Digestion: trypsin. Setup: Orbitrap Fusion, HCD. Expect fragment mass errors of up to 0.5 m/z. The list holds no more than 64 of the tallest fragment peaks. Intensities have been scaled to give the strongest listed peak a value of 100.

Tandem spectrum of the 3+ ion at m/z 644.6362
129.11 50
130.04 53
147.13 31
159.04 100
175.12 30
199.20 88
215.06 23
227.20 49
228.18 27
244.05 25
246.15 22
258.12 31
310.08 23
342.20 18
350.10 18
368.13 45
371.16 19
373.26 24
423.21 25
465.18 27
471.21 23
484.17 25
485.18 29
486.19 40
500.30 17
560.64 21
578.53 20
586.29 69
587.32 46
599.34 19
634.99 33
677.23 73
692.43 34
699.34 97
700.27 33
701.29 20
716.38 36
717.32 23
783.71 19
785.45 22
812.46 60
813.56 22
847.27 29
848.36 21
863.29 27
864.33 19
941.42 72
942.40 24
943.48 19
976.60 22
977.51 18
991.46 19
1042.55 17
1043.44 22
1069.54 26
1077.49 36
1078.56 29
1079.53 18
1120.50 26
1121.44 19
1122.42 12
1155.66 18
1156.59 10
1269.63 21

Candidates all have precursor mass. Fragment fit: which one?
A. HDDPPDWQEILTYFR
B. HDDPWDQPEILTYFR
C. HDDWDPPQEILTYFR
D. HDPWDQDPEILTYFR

HDDPPDWQEILTYFR (A).

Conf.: 99%
Peak identities: 159.04 imm. W, 175.12 y1, 350.10 b3-H2O, 368.13 b3, 423.21 b7-H2O²⁺, 465.18 b4, 471.21 y7²⁺, 485.18 y3, 560.64 b9²⁺, 586.29 y4, 677.23 b6, 699.34 y5, 700.27 y5 13C, 812.46 y6, 813.56 y6 13C, 863.29 b7, 864.33 b7 13C, 941.42 y7, 942.40 y7 13C, 991.46 b8, 1069.54 y8, 1120.50 b9, 1121.44 b9 13C